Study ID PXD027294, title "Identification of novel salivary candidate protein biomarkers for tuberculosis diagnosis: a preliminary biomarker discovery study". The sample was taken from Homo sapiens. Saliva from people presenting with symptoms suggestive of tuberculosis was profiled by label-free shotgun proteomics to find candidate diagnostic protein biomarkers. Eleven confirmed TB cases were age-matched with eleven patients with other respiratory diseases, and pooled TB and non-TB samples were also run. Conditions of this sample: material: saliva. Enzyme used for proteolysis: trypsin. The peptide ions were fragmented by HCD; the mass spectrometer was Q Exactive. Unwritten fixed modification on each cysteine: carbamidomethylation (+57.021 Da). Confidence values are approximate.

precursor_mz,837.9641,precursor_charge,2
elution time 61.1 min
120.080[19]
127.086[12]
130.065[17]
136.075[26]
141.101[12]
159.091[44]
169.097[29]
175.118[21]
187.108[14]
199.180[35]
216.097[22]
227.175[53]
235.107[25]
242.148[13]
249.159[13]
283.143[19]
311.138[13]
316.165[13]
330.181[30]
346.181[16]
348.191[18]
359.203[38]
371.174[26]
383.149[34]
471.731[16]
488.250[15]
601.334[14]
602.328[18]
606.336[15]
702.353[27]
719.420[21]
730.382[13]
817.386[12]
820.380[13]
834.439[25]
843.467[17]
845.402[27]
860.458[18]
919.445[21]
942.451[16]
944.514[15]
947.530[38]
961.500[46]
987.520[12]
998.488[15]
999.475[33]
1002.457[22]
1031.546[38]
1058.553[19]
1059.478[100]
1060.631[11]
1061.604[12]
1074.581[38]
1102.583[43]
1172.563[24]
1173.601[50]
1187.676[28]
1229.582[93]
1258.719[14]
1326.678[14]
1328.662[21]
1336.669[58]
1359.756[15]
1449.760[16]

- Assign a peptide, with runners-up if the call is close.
  PAFTALLTTQTQVQR (high, 99%)

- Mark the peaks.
  175.118	y1
860.458	y7
961.500	y8
1074.581	y9
1187.676	y10
1258.719	y11
1359.756	y12
169.097	b2
316.165	b3
488.250	b5
601.334	b6
141.101	a2
120.080	imm F

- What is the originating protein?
  Cysteine-rich secretory protein 3 (CRISP3, P54108), residues 26 to 40.

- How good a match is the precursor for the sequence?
  The calculated m/z is 837.9623, so the error is +2.1 ppm.

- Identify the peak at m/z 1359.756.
  Peak m/z 1359.756 -> y12: the last 12 residues (TALLTTQTQVQR), charge 1+.

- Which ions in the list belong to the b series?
  b2, b3, b5 and b6.